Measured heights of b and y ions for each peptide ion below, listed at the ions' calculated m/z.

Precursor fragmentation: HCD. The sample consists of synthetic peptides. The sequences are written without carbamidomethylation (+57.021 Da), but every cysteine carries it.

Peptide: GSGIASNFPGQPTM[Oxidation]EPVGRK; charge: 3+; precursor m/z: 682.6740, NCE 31
145.06 / 5 b2+
147.11 / 2 y1+
202.08 / 17 b3+
278.68 / 3 y5++
303.21 / 2 y2+
315.17 / 14 b4+
360.24 / 7 y3+
386.20 / 6 b5+
467.24 / 2 y8++
473.24 / 2 b6+
515.77 / 18 y9++
556.36 / 25 y5+
608.31 / 3 y11++
656.84 / 100 y12++
685.40 / 7 y6+
730.37 / 22 y13++
787.39 / 10 y14++
830.91 / 34 y15++
831.40 / 28 b9+
832.43 / 8 y7+
866.43 / 56 y16++
922.97 / 2 y17++
933.48 / 4 y8+
951.48 / 4 y18++
1030.54 / 43 y9+
1158.59 / 2 y10+
1215.61 / 6 y11+
1312.67 / 20 y12+

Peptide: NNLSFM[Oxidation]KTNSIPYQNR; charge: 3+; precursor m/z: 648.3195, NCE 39
175.12 / 31 y1+
229.09 / 29 b2+
289.16 / 5 y2+
339.17 / 8 y5++
342.18 / 7 b3+
417.22 / 8 y3+
580.28 / 14 y4+
677.34 / 100 y5+
790.42 / 6 y6+
877.45 / 9 y7+
991.50 / 10 y8+
1092.54 / 14 y9+
1220.64 / 5 y10+

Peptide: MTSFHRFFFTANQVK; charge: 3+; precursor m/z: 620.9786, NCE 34
147.11 / 100 y1+
233.10 / 45 b2+
246.18 / 35 y2+
488.28 / 15 y4+
527.75 / 12 b8++
559.32 / 33 y5+
651.81 / 11 b10++
660.37 / 35 y6+
687.33 / 34 b11++
697.87 / 52 y11++
744.35 / 32 b12++
771.40 / 30 y12++
807.44 / 44 y7+
814.92 / 93 y13++
865.44 / 81 y14++
954.50 / 12 y8+

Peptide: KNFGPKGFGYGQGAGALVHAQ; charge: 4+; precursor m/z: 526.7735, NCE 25
147.08 / 9 y1+
218.11 / 3 y2+
243.15 / 2 b2+
284.17 / 13 y5++
319.68 / 6 y6++
336.70 / 1 b6++
348.20 / 12 y7++
355.17 / 15 y3+
383.71 / 7 y8++
385.20 / 7 b11+++
390.21 / 4 b3+
412.22 / 5 y9++
427.88 / 12 b12+++
438.74 / 1 b8++
446.89 / 48 b13+++
447.24 / 39 b4+
454.24 / 42 y4+
467.25 / 10 b9++
470.57 / 8 b14+++
476.25 / 2 y10++
489.58 / 6 b15+++
513.26 / 3 b16+++
520.94 / 2 y16+++
544.29 / 2 b5+
548.78 / 23 b10++
567.32 / 42 y5+
577.29 / 21 b11++
586.30 / 17 y12++
614.81 / 2 y13++
621.32 / 1 y19+++
629.66 / 1 b19+++
638.36 / 14 y6+
641.32 / 22 b12++
653.34 / 4 b20+++
659.33 / 1 y20+++
669.83 / 100 b13++
695.38 / 89 y7+
705.35 / 16 b14++
733.86 / 32 b15++
766.42 / 8 y8+
769.38 / 24 b16++
823.44 / 18 y9+
825.92 / 2 b17++
875.46 / 1 b18++

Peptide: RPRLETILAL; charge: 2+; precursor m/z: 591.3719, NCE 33
132.10 / 18 y1+
203.14 / 27 y2+
254.16 / 6 b2+
326.70 / 19 b5++
377.22 / 23 b6++
433.76 / 36 b7++
490.31 / 100 b8++
525.82 / 85 b9++
866.52 / 19 b7+
979.60 / 14 b8+
1025.64 / 20 y9+

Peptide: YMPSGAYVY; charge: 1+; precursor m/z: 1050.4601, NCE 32
182.08 / 13 y1+
281.15 / 45 y2+
295.11 / 53 b2+
392.16 / 7 b3+
479.20 / 3 b4+
536.22 / 13 b5+
572.27 / 2 y5+
607.25 / 100 b6+
659.30 / 4 y6+
756.36 / 84 y7+
770.32 / 26 b7+
869.39 / 8 b8+
887.40 / 4 y8+

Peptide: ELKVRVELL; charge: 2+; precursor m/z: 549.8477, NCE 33
132.10 / 71 y1+
243.13 / 16 b2+
245.19 / 33 y2+
363.24 / 14 b6++
427.76 / 9 b7++
428.78 / 39 y7++
470.30 / 19 b4+
484.30 / 21 b8++
485.33 / 21 y8++
626.40 / 6 b5+
629.40 / 42 y5+
725.47 / 23 b6+
728.47 / 96 y6+
854.51 / 30 b7+
856.56 / 100 y7+
967.59 / 9 b8+
969.65 / 7 y8+

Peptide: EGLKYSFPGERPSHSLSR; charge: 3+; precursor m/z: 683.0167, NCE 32
175.12 / 10 y1+
187.07 / 9 b2+
262.15 / 1 y2+
300.16 / 2 b3+
392.21 / 1 y7++
428.25 / 2 b4+
462.27 / 2 y4+
470.26 / 5 y8++
534.78 / 1 y9++
554.77 / 1 b10++
563.29 / 3 y10++
591.31 / 5 b5+
599.33 / 1 y5+
611.82 / 29 y11++
632.82 / 1 b11++
678.35 / 1 b6+
685.35 / 15 y12++
686.36 / 4 y6+
728.87 / 66 y13++
783.41 / 9 y7+
793.39 / 2 b14++
810.40 / 100 y14++
825.41 / 1 b7+
874.45 / 26 y15++
922.47 / 1 b8+
930.99 / 2 y16++
979.49 / 1 b9+

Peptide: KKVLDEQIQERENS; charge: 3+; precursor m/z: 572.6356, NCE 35
106.05 / 11 y1+
129.10 / 18 b2++
220.09 / 4 y2+
257.20 / 11 b2+
292.69 / 4 b5++
349.14 / 1 y3+
356.27 / 12 b3+
357.21 / 13 b6++
381.67 / 5 y6++
421.24 / 27 b7++
438.21 / 4 y7++
469.35 / 12 b4+
477.78 / 7 b8++
502.24 / 1 y8++
505.24 / 18 y4+
541.81 / 2 b9++
584.38 / 16 b5+
606.34 / 1 b10++
634.28 / 48 y5+
684.39 / 2 b11++
713.42 / 13 b6+
748.91 / 5 b12++
762.34 / 100 y6+
794.40 / 1 y13++
805.93 / 5 b13++
841.48 / 36 b7+
875.42 / 30 y7+
954.56 / 6 b8+
1003.48 / 2 y8+
1082.62 / 1 b9+

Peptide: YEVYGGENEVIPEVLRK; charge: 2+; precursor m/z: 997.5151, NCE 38
293.11 / 100 b2+
303.21 / 4 y2+
392.18 / 19 b3+
416.30 / 5 y3+
515.37 / 13 y4+
555.24 / 1 b4+
644.41 / 3 y5+
741.46 / 96 y6+
798.33 / 1 b7+
854.55 / 29 y7+
912.37 / 1 b8+
953.61 / 21 y8+
1041.42 / 2 b9+
1082.66 / 10 y9+
1196.70 / 16 y10+
1325.74 / 3 y11+
1382.76 / 11 y12+
1439.79 / 25 y13+
1602.85 / 10 y14+
1701.92 / 2 y15+

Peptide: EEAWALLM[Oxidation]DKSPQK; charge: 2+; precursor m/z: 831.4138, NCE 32
147.11 / 18 y1+
259.09 / 63 b2+
275.17 / 9 y2+
330.13 / 100 b3+
372.22 / 95 y3+
425.21 / 3 y7++
459.26 / 52 y4+
481.75 / 7 y8++
516.21 / 24 b4+
538.29 / 10 y9++
573.81 / 16 y10++
587.25 / 44 b5+
587.35 / 45 y5+
666.85 / 24 y11++
700.33 / 21 b6+
702.37 / 43 y12++
702.38 / 43 y6+
766.89 / 2 y13++
813.41 / 10 b7+
849.41 / 42 y7+
960.45 / 2 b8+
962.50 / 52 y8+
1075.58 / 47 y9+
1146.62 / 49 y10+
1290.60 / 6 b11+
1332.70 / 10 y11+
1403.74 / 4 y12+
1515.71 / 2 b13+